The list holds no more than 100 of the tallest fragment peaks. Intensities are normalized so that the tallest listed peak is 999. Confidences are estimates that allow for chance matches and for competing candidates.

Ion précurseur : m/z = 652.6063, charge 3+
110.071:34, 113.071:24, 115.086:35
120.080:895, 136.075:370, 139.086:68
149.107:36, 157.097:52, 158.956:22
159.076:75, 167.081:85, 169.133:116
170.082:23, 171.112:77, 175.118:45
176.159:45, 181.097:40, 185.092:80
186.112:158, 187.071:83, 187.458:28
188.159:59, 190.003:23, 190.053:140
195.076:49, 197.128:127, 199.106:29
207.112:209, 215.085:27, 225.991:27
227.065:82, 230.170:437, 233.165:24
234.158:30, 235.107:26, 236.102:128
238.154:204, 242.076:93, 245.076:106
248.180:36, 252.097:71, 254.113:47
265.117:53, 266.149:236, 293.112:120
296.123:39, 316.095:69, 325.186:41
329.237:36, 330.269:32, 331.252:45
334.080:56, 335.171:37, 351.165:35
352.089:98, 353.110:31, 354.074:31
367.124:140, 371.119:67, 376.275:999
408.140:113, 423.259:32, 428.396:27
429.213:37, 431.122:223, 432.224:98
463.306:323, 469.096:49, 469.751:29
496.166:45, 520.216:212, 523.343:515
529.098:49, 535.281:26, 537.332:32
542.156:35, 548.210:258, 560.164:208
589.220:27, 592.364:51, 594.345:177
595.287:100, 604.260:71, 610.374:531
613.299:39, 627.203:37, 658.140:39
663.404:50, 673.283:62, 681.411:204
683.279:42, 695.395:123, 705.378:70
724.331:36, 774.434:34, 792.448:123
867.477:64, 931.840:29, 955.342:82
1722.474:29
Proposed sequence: [Acetyl]-M[Oxidation]S[Phospho]GDEMIFDPTMSK[TMT6plex], probability 0.99
Theoretical neutral mass: 1954.7966 Da | Precursor mass error: +0.2 ppm | Share of listed intensity explained: 36% | Species: Homo sapiens | Order taken from the database: S2-D4, M6-D9
Marked peaks: 120.08 is imm. F, 190.05 is b1, 230.17 is whole tag, 316.10 is b3-H3PO4, 376.28 is y1, 431.12 is b4-H3PO4, 463.31 is y2, 469.10 is int S[Phospho]GDE, 529.10 is b4, 560.16 is b5-H3PO4, 594.35 is y3, 658.14 is b5, 695.40 is y4, 774.43 is y5-H2O, 792.45 is y5

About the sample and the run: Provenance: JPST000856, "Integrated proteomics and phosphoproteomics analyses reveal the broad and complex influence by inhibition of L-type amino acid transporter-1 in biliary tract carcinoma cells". The origin of the sample is Homo sapiens. Sample details: strain: KKU-213; material: biliary tract cancer cells; extract: IMAC phosphopeptide enrichment. The digesting enzyme was trypsin. The peptides were measured on Q Exactive.